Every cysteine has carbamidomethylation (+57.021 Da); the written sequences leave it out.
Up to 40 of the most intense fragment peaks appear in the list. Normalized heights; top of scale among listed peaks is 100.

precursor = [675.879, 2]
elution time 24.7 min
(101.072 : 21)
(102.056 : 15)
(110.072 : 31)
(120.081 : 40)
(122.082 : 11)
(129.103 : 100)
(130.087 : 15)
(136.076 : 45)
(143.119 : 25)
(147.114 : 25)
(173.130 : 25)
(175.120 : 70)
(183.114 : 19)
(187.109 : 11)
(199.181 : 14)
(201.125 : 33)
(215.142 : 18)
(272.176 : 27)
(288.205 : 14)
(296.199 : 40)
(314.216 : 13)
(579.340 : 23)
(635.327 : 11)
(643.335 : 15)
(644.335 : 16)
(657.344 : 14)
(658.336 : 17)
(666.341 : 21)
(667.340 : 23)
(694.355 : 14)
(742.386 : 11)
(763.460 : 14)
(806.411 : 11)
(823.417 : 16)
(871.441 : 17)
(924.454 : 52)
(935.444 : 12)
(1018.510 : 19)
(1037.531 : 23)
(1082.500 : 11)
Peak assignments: 175.120 = y1 +R | 272.176 = y2 +P | 579.340 = y5 +LGH | 694.355 = y6 +N[Deamidated] | 823.417 = y7 +E | 924.454 = y8 +T | 1037.531 = y9 +I | 201.125 = b2 +VT | 183.114 = b2-H2O | 296.199 = b3-H2O | 173.130 = a2 | 102.056 = immonium E | 110.072 = immonium H
Putative peptide: VTLITEN[Deamidated]LGHPR
P(correct): 99%
Other candidates: none close
PTMs: deamidation on N7 | Chemical formula: C59H99N17O19 | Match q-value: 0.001 | Protein: Low-density lipoprotein receptor-related protein 2 (LRP2, P98164) | Order taken from the database: V1-T2, L8-H10

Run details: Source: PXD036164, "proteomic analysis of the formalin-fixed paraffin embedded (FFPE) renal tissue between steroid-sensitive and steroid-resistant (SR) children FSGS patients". The biological material was derived from Homo sapiens. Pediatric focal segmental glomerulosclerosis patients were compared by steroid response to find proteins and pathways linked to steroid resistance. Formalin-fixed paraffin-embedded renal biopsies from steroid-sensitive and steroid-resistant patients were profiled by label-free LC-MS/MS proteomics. Sample conditions: material: kidney biopsy, formalin-fixed paraffin-embedded; clinical group: focal segmental glomerulosclerosis (children). Enzymatic digestion was performed using trypsin. Peptides were fragmented with HCD and the spectra were recorded on Q Exactive HF.